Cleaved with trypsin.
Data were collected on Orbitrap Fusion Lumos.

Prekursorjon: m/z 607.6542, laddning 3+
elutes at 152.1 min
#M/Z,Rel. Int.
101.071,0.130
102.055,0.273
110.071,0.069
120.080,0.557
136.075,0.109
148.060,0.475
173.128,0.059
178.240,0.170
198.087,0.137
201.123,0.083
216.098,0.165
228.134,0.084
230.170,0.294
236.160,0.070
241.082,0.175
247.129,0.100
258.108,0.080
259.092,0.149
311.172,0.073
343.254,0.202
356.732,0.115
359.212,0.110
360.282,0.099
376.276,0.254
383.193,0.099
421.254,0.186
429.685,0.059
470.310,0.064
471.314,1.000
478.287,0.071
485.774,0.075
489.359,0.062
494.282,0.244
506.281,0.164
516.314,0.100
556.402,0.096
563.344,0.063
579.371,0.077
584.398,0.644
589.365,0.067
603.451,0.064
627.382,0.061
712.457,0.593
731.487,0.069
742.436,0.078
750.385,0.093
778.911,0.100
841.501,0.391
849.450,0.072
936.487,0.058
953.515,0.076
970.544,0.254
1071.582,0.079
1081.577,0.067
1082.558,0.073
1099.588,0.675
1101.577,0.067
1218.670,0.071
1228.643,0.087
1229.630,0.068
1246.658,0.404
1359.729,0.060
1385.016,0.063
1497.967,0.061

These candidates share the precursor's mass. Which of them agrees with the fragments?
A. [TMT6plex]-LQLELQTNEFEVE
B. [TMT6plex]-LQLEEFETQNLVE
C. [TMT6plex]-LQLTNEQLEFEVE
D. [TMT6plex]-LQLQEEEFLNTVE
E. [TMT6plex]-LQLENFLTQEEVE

Choice D ([TMT6plex]-LQLQEEEFLNTVE).

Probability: 99%
Explained peaks:
  471.31 b2
  1099.59 b7
  584.40 b3
  712.46 b4
  120.08 Imm-F
  148.06 y1
  1246.66 b8
  841.50 b5
  230.17 intact tag
  102.06 Imm-E
  970.54 b6
  343.25 b1
  241.08 int. EE-H2O
  216.10 int. NT
  259.09 int. EE
  198.09 int. NT-H2O
  101.07 Imm-Q
  247.13 y2
  556.40 a3
  1228.64 b8-H2O
  228.13 int. LN
  201.12 int. TV
  258.11 int. QE
  953.52 b6-NH3
  1082.56 b7-NH3
  1229.63 b8-NH3
  1081.58 b7-H2O
  1359.73 b9
  173.13 int. TV-CO